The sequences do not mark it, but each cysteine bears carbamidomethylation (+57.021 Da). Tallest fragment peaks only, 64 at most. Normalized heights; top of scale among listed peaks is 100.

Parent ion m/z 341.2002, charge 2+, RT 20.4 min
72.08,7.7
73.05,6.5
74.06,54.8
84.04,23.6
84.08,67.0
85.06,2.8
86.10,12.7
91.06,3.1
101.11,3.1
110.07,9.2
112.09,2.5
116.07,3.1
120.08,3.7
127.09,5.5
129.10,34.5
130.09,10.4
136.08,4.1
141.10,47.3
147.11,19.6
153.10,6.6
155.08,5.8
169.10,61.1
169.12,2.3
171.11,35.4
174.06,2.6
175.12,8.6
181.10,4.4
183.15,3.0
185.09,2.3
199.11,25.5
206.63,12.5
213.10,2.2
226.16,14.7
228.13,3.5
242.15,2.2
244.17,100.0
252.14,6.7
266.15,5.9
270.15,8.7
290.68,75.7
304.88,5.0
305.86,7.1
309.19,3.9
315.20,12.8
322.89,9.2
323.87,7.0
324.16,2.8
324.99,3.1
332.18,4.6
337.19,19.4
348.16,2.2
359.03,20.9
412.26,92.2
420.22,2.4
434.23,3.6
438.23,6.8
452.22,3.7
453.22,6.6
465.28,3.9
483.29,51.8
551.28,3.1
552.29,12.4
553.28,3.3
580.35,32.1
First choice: TPAPAPK [very strong, 99%]
Calculated mass: 680.3857 Da
Error: +0.2 ppm
Intensity explained: 78%
Backbone bonds with an ion: 6 of 6
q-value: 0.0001
Observed mass: 680.386 Da
Residues whose order the peaks leave open: none
Peak annotations:
ion	m/z
a1	74.06
imm K-NH3	84.08
imm K	101.11
y1-H2O	129.10
y1-NH3	130.09
PA-CO internal	141.10
y1	147.11
PA internal	169.10
a2	171.11
b2-H2O	181.10
b2	199.11
y4(2+)	206.63
y2-H2O	226.16
y5(2+)	242.15
y2	244.17
b3-H2O	252.14
PAP internal	266.15
b3	270.15
y6(2+)	290.68
y3	315.20
PAPA internal	337.19
y4	412.26
b5-H2O	420.22
b5	438.23
y5	483.29
y6	580.35

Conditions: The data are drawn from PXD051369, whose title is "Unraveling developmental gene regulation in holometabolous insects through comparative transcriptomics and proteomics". Sample: Bombyx mori. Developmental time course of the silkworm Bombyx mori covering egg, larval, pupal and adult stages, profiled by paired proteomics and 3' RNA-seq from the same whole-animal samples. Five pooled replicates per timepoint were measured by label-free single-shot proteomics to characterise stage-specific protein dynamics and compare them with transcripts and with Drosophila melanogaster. Experimental condition: material: whole animal; time: egg, freshly laid (white); stage: egg. Digested with trypsin. The spectra come from Orbitrap Exploris 480, and fragmentation was by HCD.